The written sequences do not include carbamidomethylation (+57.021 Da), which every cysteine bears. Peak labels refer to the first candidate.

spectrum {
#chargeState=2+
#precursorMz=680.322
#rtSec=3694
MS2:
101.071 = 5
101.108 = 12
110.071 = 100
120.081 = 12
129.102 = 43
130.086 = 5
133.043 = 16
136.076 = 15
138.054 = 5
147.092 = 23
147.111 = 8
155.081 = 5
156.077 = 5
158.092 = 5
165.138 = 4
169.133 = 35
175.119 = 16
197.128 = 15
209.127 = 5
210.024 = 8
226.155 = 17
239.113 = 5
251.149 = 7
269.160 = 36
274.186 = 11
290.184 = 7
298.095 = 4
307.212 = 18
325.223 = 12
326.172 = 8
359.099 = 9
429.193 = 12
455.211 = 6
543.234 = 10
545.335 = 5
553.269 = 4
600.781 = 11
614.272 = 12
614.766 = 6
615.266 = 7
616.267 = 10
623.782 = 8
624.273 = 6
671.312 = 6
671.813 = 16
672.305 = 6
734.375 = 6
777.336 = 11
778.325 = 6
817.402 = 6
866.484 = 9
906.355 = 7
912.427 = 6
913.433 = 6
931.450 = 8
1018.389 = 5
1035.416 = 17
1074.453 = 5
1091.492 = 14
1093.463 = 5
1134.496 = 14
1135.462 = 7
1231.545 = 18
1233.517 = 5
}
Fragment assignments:
ion	m/z
imm H	110.071
y2	269.160
internal-PV-CO	169.133
y10	1231.545
b3-H2O	307.212
b2	226.155
y8	1035.416
p-NH3^2	671.813
imm C(cam)	133.043
imm Y	136.076
internal-PV	197.128
y9	1134.496
b9	1091.492
a1	101.108
b3	325.223
y3	429.193
y5	614.272
y6	777.336
y4	543.234
y10^2	616.267
b8	931.450
internal-PVE	326.172
b10^2+i	615.266
y2-H2O	251.149
b8-H2O	913.433
internal-PVEE	455.211
p-H2O^2	671.312
b10^2	614.766
b7	817.402
b2-NH3	209.127
b9-NH3	1074.453
y8-NH3	1018.389
internal-CH	298.095
Candidate peptides:
* KPVEEYANCHL (confidence 99%)
Calculated monoisotopic mass: 1358.6289 Da | Explained intensity: 65% | Bonds covered: 9 of 10 | Protein: Serotransferrin (TF, P02787) | Position in protein: 588-598 | Neutral mass: 1358.629 Da | Residues whose order the peaks leave open: none

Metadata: This sample is of Homo sapiens origin. The method of fragmentation was HCD.